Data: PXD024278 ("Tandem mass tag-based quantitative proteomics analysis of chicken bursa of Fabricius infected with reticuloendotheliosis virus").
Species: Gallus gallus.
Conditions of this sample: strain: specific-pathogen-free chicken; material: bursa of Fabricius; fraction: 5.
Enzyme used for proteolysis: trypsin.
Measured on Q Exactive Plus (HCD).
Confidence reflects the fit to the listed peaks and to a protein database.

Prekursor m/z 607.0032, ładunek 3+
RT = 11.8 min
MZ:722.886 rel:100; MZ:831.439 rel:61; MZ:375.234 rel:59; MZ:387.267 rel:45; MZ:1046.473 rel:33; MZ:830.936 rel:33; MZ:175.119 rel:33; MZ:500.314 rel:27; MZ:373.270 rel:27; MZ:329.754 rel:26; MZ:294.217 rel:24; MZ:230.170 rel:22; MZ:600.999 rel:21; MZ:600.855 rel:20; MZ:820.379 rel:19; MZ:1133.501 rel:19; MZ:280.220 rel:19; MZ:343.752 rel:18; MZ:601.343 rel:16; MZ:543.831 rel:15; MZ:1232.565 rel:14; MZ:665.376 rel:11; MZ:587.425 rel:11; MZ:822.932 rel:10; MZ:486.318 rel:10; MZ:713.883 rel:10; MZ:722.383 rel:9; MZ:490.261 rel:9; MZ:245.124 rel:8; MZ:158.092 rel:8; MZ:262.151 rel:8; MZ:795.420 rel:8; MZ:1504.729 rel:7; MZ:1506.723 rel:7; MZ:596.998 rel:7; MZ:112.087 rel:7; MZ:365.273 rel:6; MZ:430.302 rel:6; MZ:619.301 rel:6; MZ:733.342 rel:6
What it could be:
1. (tmt)-K(tmt)VSPESNEDISR [99%]
Molecular formula: C71[13C]8H133N19[15N]2O27
Precursor mass error: -0.6 ppm
Backbone bonds with an ion: 10 of 11
Protein: glutaminase (GLS2, A0A8V0YFM3)
Position in protein: 396-407
Species: Gallus gallus
Order not fixed by the main ion series: P4-E5
Ions assigned: 175.119: y1+ | 262.151: y2+ | 375.234: y3+ | 490.261: y4+ | 619.301: y5+ | 733.342: y6+ | 820.379: y7+ | 1046.473: y9+ | 1133.501: y10+ | 1232.565: y11+ | 587.425: b1+ | 294.217: b1++ | 343.752: b2++ | 387.267: b3++ | 500.314: b5++ | 543.831: b6++ | 600.855: b7++ | 665.376: b8++ | 722.886: b9++ | 158.092: y1-NH3+ | 245.124: y2-NH3+ | 713.883: b9-H2O++ | 600.999: p-H2O+++ | 112.087: immonium R-NH3 | 230.170: whole tag